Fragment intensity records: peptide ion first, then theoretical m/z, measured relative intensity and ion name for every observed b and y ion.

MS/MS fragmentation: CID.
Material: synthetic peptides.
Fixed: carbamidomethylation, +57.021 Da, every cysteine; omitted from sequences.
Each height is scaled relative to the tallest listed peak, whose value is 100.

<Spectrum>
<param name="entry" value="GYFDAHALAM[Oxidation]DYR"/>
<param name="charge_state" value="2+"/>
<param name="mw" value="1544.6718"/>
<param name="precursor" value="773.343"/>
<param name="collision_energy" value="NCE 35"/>
<mz_values>338.182 368.160 453.209 483.187 496.735 532.253 554.225 589.767 600.245 663.301 671.282 691.283 744.832 762.321 784.366 855.403 875.405 946.442 992.462 1063.499 1093.477 1178.526 1208.504 1325.594 1371.567</mz_values>
<intensity_values>100 1 4 4 9 12 5 6 10 35 37 32 4 31 30 55 35 17 42 13 5 9 88 2 4</intensity_values>
<annotation>"y2" "b3" "y3" "b4" "y8++" "y9++" "b5" "y10++" "y4" "y11++" "y5" "b6" "y12++" "b7" "y6" "y7" "b8" "b9" "y8" "y9" "b10" "y10" "b11" "y11" "b12"</annotation>
</Spectrum>

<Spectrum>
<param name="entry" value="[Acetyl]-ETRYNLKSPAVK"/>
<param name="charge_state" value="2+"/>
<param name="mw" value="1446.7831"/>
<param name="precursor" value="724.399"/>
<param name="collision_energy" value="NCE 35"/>
<mz_values>246.181 317.218 414.271 429.209 501.303 517.767 566.293 588.348 592.273 601.812 629.398 638.872 651.346 706.315 742.482 819.400 856.525 947.495 1019.588 1034.526 1131.579 1202.616 1301.685</mz_values>
<intensity_values>3 2 22 4 14 2 7 3 5 3 10 100 17 14 1 27 2 42 3 17 1 6 4</intensity_values>
<annotation>"y2" "y3" "y4" "b3" "y5" "b8++" "b9++" "y10++" "b4" "b10++" "y6" "y11++" "b11++" "b5" "y7" "b6" "y8" "b7" "y9" "b8" "b9" "b10" "b11"</annotation>
</Spectrum>

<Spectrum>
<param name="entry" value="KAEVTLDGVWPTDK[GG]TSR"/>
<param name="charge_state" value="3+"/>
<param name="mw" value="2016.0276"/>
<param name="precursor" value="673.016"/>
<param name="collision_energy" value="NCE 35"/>
<mz_values>262.151 303.172 363.199 407.719 411.209 428.250 457.253 459.736 529.298 550.293 552.775 598.819 605.337 630.820 642.382 649.343 720.363 744.876 757.409 795.400 814.430 821.411 844.934 878.449 909.455 913.499 918.464 944.974 1099.578 1104.543</mz_values>
<intensity_values>1 2 3 1 2 3 1 100 2 18 47 2 6 6 3 1 7 1 7 3 10 13 3 1 4 67 80 10 33 8</intensity_values>
<annotation>"y2" "y4++" "y3" "b8++" "y6++" "b4" "b9++" "y7++" "b5" "b10++" "y8++" "b11++" "y4" "y10++" "b6" "b12++" "y5" "y12++" "b7" "y13++" "b8" "y6" "y14++" "b15++" "y15++" "b9" "y7" "y16++" "b10" "y8"</annotation>
</Spectrum>

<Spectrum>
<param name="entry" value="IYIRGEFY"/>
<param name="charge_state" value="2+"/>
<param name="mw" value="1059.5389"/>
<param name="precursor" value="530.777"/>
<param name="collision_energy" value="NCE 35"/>
<mz_values>182.081 277.155 329.150 390.239 440.240 458.192 474.235 515.214 546.340 603.361 671.315 732.404 784.399 879.472</mz_values>
<intensity_values>25 29 35 4 24 1 3 7 12 3 12 41 100 62</intensity_values>
<annotation>"y1" "b2" "y2" "b3" "b7++" "y3" "y7++" "y4" "b4" "b5" "y5" "b6" "y6" "b7"</annotation>
</Spectrum>

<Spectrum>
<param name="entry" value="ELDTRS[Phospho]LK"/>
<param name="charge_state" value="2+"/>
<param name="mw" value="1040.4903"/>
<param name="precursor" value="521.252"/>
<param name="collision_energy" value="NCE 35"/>
<mz_values>147.113 243.134 260.197 292.152 308.158 342.676 358.161 391.658 400.189 427.195 448.200 456.731 459.209 583.296 615.310 684.344 782.308 799.371 895.392 912.455</mz_values>
<intensity_values>4 18 51 13 3 44 19 13 63 100 56 51 38 19 16 30 19 39 21 8</intensity_values>
<annotation>"y1" "b2" "y2" "y4++" "b5++" "y5++" "b3" "b6++" "y6++" "y3" "b7++" "y7++" "b4" "y4" "b5" "y5" "b6" "y6" "b7" "y7"</annotation>
</Spectrum>

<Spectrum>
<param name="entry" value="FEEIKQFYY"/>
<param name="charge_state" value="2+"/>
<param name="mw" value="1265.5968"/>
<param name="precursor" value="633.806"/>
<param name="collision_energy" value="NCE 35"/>
<mz_values>182.081 277.118 345.145 406.161 461.737 492.213 495.750 519.245 543.269 560.271 620.271 647.340 748.366 775.398 861.451 922.467 990.493 1085.530 1119.536</mz_values>
<intensity_values>11 43 45 37 4 9 1 44 72 2 9 5 57 14 28 74 65 100 2</intensity_values>
<annotation>"y1" "b2" "y2" "b3" "b7++" "y3" "y7++" "b4" "b8++" "y8++" "y4" "b5" "y5" "b6" "y6" "b7" "y7" "b8" "y8"</annotation>
</Spectrum>